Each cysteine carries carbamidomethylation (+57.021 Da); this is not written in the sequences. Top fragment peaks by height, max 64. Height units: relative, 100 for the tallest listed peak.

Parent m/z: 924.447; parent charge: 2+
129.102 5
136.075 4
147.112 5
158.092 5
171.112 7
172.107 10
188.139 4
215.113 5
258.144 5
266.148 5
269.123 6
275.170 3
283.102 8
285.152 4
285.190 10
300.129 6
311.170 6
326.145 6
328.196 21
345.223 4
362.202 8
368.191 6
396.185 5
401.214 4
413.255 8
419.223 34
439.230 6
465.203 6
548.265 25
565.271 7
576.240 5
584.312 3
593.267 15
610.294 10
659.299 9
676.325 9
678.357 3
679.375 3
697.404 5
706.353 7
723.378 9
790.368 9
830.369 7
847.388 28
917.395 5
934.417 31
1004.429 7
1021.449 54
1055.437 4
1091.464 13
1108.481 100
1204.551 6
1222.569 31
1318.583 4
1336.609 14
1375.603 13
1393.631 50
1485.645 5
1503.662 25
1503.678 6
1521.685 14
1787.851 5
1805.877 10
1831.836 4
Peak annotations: 1108.481 = y_11, 1021.449 = y_10, 419.223 = y_4, 934.417 = y_9, 847.388 = y_8, 548.265 = y_5, 1503.662 = y_15-NH3, 328.196 = b_3, 1091.464 = y_11-NH3, 1375.603 = y_14-NH3, 610.294 = b_6-NH3, 790.368 = y_7, 723.378 = b_7-NH3, 676.325 = y_6, 659.299 = y_6-NH3, 362.202 = y_3, 1004.429 = y_10-NH3, 830.369 = y_8-NH3, 171.112 = b_2, 300.129 = internal QGN, 311.170 = b_3-NH3, 439.230 = b_4-NH3, 147.112 = y_1, 917.395 = y_9-NH3, 258.144 = y_2-NH3, 215.113 = internal GR[+0.9840], 129.102 = y_1-H2O, 401.214 = y_4-H2O, 1318.583 = y_13-NH3, 275.170 = y_2
Possible identities:
1) LGR[+0.9840]QGNLSSSGNQEGSQK (99%)
Calculated mass: 1846.8769 Da | Intensity explained: 62% | From protein: Filaggrin-2 (FLG2, Q5D862) | Residues: 162-179 | Species: Homo sapiens | Order taken from the database: L1-G2, Q4-L7

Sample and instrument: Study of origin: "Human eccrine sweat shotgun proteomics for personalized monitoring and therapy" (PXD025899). Organism(s): Homo sapiens. The sample: material: eccrine sweat; clinical group: healthy. Cleavage enzyme: trypsin. The mass spectrometer used for acquisition was Q Exactive Plus. Multiply charged fragments may be listed at their singly charged m/z, since the data were charge-deconvoluted.